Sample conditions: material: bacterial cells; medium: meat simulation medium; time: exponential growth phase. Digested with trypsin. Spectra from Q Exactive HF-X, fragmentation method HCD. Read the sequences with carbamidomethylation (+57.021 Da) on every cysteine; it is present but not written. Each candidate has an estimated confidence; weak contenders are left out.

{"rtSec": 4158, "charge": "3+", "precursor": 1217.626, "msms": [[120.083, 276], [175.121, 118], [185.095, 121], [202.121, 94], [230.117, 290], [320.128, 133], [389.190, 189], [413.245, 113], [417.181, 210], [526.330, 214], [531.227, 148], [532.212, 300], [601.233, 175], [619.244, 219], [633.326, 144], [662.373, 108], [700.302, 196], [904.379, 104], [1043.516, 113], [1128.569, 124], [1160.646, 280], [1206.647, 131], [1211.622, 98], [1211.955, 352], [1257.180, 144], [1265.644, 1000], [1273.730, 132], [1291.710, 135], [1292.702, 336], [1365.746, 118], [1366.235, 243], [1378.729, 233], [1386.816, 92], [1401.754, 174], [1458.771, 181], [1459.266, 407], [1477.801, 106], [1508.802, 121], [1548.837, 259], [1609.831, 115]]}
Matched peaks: 175.121 is y1 | 662.373 is y5 | 1265.644 is y12 | 633.326 is y12^2 | 1378.729 is y13 | 1477.801 is y14 | 1548.837 is y15 | 1365.746 is y26^2 | 1458.771 is y28^2 | 230.117 is b2 | 417.181 is b4-NH3 | 531.227 is b5-H2O | 532.212 is b5-NH3 | 619.244 is b6-NH3 | 904.379 is b9-NH3 | 1128.569 is b22-NH3^2 | 202.121 is a2 | 1211.622 is p-H2O^3 | 1211.955 is p-NH3^3 | 320.128 is int(GFD) | 120.083 is F immonium | 1459.266 is y28^2 iso1
Candidate sequences:
1. QTGFDSVDAFATALLEEAHVAVIPGSGFGTPNYIR (uncertain, 60%)